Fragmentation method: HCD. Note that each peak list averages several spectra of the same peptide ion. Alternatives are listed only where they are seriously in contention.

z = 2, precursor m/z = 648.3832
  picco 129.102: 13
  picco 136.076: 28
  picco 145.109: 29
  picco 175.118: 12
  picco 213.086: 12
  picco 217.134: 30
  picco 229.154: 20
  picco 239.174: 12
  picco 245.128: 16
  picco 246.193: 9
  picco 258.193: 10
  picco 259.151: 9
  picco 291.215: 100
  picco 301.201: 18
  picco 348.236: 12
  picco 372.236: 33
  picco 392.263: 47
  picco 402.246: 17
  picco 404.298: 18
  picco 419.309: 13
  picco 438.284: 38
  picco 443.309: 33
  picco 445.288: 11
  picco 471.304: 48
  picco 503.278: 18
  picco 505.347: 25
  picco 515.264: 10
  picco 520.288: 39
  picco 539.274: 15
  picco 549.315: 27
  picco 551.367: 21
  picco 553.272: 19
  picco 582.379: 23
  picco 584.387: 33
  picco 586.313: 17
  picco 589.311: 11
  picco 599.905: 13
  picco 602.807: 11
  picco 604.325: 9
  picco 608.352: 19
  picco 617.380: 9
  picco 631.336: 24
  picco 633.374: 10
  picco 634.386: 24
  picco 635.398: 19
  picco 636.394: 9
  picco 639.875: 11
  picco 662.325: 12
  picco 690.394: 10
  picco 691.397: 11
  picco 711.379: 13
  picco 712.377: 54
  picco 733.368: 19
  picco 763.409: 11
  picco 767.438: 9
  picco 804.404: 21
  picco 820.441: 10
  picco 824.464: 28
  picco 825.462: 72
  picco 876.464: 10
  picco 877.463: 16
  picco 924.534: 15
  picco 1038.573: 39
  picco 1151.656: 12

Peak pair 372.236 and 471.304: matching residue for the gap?
Peak-to-peak difference 99.068; matches valine (V), residue mass 99.068.

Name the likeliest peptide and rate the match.
(+144.10)-INVLYFINR, 99%

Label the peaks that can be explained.
825.462 y6+ | 712.377 y5+ | 471.304 b3+ | 1038.573 y8+ | 584.387 b4+ | 372.236 b2+ | 443.309 a3+ | 145.109 intact tag | 136.076 immonium Y | 549.315 y4+ | 402.246 y3+ | 924.534 y7+ | 175.118 y1+ | 639.875 prec-NH3++ | 258.193 b1+

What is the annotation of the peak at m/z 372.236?
What appears at m/z 372.236 is b2+, namely the first 2 residues (IN), charge 1+.

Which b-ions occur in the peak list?
b1, b2, b3 and b4.

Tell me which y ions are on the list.
y1, y3, y4, y5, y6, y7 and y8.